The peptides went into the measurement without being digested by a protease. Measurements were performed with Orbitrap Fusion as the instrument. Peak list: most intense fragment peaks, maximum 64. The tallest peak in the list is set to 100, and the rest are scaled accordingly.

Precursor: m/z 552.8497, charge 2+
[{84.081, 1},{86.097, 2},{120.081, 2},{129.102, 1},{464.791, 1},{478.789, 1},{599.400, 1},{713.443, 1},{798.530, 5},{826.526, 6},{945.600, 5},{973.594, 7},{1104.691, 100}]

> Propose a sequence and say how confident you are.
RVSKKNIFL
P(correct): 0.99
Also possible: n/a

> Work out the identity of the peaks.
precursor at 1104.691, b8 at 973.594, b7 at 826.526, a7 at 798.530, a8 at 945.600, imm. F at 120.081, imm. L/I at 86.097, b5 at 599.400, b6 at 713.443, imm. K-NH3 at 84.081, b8-NH3++ at 478.789

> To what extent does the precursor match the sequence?
m/z (calc) = 552.8480; error = +3.0 ppm.

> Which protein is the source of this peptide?
Double-stranded RNA-specific adenosine deaminase (ADAR, P55265), residues 1155 to 1163.